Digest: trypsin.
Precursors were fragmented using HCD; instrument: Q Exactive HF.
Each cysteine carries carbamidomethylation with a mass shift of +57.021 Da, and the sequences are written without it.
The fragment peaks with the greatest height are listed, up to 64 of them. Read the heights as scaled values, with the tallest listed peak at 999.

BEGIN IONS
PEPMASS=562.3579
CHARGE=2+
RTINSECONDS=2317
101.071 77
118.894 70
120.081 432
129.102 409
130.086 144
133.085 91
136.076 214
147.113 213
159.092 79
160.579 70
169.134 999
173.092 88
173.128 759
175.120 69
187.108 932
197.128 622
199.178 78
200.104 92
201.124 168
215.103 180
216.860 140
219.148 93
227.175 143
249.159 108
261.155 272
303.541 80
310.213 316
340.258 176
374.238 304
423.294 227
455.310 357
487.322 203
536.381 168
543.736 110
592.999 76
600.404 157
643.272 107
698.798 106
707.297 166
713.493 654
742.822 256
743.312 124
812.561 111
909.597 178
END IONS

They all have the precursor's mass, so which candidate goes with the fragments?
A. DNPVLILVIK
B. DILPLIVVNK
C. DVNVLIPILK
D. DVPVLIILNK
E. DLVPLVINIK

Result: D, DVPVLIILNK. b and y ions matched in the spectrum: 1 for A, 2 for B, 4 for C, 9 for D and 3 for E.

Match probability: 0.99
Fragment matches: 147.113 = y1 | 261.155 = y2 | 374.238 = y3 | 487.322 = y4 | 600.404 = y5 | 713.493 = y6 | 812.561 = y7 | 455.310 = y8(2+) | 215.103 = b2 | 129.102 = y1-H2O | 130.086 = y1-NH3 | 187.108 = a2 | 310.213 = int. PVL | 340.258 = int. LII | 423.294 = int. PVLI | 536.381 = int. PVLII